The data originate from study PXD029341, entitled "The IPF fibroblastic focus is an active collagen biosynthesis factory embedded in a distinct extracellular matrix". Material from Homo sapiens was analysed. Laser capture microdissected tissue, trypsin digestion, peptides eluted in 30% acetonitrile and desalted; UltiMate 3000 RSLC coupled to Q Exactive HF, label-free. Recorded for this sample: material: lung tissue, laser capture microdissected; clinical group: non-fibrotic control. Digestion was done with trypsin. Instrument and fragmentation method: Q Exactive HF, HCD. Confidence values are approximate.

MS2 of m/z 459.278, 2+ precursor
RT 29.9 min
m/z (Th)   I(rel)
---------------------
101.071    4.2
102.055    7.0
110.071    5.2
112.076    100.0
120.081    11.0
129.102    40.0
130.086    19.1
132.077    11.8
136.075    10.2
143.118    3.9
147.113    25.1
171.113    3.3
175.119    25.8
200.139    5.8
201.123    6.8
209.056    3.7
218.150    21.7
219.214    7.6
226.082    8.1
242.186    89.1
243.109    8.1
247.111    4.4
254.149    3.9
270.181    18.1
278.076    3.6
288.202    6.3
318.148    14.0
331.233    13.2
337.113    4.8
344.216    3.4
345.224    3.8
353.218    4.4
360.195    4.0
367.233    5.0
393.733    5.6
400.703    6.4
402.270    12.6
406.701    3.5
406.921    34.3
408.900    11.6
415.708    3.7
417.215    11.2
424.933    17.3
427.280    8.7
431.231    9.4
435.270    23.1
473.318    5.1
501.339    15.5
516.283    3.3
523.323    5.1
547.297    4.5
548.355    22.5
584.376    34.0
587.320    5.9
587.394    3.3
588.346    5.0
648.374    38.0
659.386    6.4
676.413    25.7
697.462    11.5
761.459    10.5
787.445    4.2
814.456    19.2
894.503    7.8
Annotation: 147.113 [y1], 218.150 [y2], 331.233 [y3], 402.270 [y4], 501.339 [y5], 648.374 [y6], 761.459 [y7], 270.181 [b2], 417.215 [b3], 516.283 [b4], 587.320 [b5], 130.086 [y1-NH3], 200.139 [y2-H2O], 201.123 [y2-NH3], 584.376 [y6-CH4SO], 697.462 [y7-CH4SO], 353.218 [b3-CH4SO], 523.323 [b5-CH4SO], 129.102 [a1], 242.186 [a2], 427.280 [precursor-CH4SO²⁺], 318.148 [internal-M(ox)VA], 360.195 [internal-LM(ox)V], 431.231 [internal-LM(ox)VA]
Matches:
  K(fo)LM(ox)VALAK | 0.90
PTMs: formylation on K1 and oxidation on M3
Elemental formula: C41H76N10O11S
Monoisotopic mass: 916.5416 Da
Share of listed intensity explained: 48%
Backbone bonds with an ion: 7 of 7
Precursor neutral mass: 916.541 Da